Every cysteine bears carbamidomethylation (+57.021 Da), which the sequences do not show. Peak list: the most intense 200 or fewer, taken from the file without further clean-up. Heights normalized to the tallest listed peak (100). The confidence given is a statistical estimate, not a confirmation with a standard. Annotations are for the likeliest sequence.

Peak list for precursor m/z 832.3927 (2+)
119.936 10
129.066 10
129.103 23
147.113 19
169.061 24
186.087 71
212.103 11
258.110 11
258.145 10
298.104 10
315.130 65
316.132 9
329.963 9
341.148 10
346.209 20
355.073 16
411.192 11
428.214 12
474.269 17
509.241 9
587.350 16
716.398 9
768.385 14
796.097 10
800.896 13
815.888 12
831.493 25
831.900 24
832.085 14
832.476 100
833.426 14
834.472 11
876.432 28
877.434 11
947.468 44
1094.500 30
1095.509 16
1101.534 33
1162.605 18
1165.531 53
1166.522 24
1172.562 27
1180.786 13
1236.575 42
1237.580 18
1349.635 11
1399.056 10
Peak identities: y1 = 147.113; y3 = 346.209; y4 = 474.269; y5 = 587.350; y6 = 716.398; y7 = 876.432; y8 = 947.468; y9 = 1094.500; y10 = 1165.531; y11 = 1236.575; b2 = 186.087; b3 = 315.130; b4 = 428.214; y1-H2O = 129.103; y2-NH3 = 258.145; y10-CH4SO = 1101.534; b2-NH3 = 169.061; b3-NH3 = 298.104; b4-NH3 = 411.192; int. QE = 258.110; b3 isotope = 316.132; y7 isotope = 877.434; y9 isotope = 1095.509; y11 isotope = 1237.580
Possible identities: {"GQELAAM(ox)ACELQAQK": "99%"}
Molecular formula: C67H114N20O25S2; Calculated mass: 1662.7705 Da; Cleavages seen: 12 of 14; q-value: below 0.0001; Protein: Periplakin (PPL, O60437); Precursor neutral mass: 1662.771 Da; Order taken from the database: G1-Q2, A13-Q14

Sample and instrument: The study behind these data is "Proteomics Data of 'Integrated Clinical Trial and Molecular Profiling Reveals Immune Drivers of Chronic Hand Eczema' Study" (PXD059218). Sample species: Homo sapiens. 4-mm lesional hand skin biopsies (or serum); trypsin digestion; label-free shotgun LC-MS/MS on an Orbitrap Exploris 480. Experimental condition: material: skin. Protease for the digest: trypsin. Acquired on Orbitrap Exploris 480 with HCD.